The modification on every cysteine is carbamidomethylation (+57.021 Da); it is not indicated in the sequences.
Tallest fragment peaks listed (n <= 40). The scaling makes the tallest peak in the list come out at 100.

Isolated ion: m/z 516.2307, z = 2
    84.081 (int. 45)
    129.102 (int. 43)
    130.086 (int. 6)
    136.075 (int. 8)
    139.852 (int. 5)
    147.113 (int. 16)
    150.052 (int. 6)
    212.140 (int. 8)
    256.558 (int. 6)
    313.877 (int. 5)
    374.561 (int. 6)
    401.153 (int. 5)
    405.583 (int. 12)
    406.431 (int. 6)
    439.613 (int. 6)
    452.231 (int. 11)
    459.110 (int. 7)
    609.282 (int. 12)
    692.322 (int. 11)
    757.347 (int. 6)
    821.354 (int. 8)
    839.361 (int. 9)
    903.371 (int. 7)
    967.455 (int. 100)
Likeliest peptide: KM(ox)M(ox)PYSDK
Confidence in the match: probable
Chemical formula: C43H70N10O15S2
Explained intensity: 49%
Cleavages seen: 3 of 7
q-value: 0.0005
Order taken from the database: P4-D7
Fragment annotation: 84.08 is imm(K-NH3), 129.10 is y1-H2O, 130.09 is y1-NH3, 136.08 is imm(Y), 147.11 is y1, 212.14 is b2-CH4SO, 609.28 is y5, 692.32 is y6-CH4SO, 821.35 is b7-CH4SO, 839.36 is y7-CH4SO, 903.37 is y7

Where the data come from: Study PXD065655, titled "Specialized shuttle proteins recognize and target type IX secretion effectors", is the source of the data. Species: Flavobacterium johnsoniae. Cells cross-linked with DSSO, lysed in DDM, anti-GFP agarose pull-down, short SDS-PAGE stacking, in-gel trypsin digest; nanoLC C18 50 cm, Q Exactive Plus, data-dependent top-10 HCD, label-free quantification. Digestion enzyme: trypsin. The measurements were made on Q Exactive Plus. Fragments with a clear isotope pattern were recalculated as singly charged ions.